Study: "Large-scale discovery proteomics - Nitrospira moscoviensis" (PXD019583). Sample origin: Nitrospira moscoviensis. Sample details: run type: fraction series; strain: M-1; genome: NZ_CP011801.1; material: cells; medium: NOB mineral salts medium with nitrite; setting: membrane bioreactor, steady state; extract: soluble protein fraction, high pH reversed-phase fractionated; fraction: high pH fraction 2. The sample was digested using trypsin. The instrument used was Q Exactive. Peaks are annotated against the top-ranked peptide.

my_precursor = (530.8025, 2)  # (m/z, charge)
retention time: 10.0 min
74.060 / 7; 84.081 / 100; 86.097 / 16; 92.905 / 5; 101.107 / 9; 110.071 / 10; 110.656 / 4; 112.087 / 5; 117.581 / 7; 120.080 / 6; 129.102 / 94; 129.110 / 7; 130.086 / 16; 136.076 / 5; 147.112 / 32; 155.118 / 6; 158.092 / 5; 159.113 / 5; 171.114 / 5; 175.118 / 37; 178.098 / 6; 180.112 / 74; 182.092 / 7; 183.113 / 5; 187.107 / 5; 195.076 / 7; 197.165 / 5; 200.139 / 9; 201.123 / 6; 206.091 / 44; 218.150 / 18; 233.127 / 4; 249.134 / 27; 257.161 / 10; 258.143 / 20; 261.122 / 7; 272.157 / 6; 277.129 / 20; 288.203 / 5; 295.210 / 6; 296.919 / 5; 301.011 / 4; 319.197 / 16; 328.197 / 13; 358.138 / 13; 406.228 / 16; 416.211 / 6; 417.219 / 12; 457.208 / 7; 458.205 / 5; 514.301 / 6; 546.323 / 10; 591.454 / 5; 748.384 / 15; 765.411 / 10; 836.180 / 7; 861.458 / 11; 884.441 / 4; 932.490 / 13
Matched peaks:
ion	m/z
y1	147.112
y2	218.150
y3	319.197
y6	546.323
y8	748.384
y9	861.458
b2	200.139
b5^2	258.143
y1-H2O	129.102
y1-NH3	130.086
y2-NH3	201.123
b2-NH3	183.113
b3-H2O	295.210
a1	101.107
T immonium	74.060
K-NH3 immonium	84.081
L/I immonium	86.097
Likeliest peptide: KALSDAGVTAK, probability 0.99
Modified residues: none | Calculated monoisotopic mass: 1059.5924 Da | Error: -1.9 ppm | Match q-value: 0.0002 | Protein: Chaperone protein DnaK (dnaK, A0A0K2GDF1) | Measured neutral mass: 1059.590 Da | Stretches of unproven order: K1-A2, S4-D5, A6-V8